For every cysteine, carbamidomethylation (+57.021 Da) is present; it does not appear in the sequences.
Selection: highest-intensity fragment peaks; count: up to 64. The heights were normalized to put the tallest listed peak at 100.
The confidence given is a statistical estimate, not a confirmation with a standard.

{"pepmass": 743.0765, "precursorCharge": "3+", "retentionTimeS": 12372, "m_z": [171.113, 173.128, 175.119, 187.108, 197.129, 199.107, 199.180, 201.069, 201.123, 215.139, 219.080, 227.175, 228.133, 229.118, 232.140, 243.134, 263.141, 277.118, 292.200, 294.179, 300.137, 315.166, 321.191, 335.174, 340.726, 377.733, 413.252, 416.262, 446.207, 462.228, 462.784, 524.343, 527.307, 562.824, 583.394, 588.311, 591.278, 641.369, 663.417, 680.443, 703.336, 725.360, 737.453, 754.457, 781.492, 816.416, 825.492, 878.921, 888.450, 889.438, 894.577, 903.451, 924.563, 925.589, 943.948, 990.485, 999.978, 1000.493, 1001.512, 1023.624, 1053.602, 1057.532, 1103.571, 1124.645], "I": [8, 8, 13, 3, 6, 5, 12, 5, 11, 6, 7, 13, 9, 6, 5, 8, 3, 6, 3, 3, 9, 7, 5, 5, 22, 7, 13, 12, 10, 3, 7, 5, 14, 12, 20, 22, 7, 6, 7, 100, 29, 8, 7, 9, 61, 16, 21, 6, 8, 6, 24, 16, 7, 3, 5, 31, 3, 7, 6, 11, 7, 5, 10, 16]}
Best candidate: [Carbamyl]-RAIEKLAVEALSSLDGDLAGR (0.99)
Modified residues: carbamylation on the N-terminus
Mass error: +4.9 ppm
Measured neutral mass: 2226.208 Da
Residues the ladder does not order: R1-K5, G16-D17, L18-A19
Annotation: {"175.119": "y1", "232.140": "y2", "416.262": "y4", "588.311": "y6", "703.336": "y7", "816.416": "y8", "903.451": "y9", "990.485": "y10", "1103.571": "y11", "641.369": "b5", "321.191": "b5²⁺", "754.457": "b6", "377.733": "b6²⁺", "825.492": "b7", "413.252": "b7²⁺", "924.563": "b8", "462.784": "b8²⁺", "1053.602": "b9", "527.307": "b9²⁺", "1124.645": "b10", "562.824": "b10²⁺"}

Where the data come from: In terms of species, the sample is from Homo sapiens. Sample details: strain: LoVo. The sample was digested using trypsin. Dissociation method: HCD.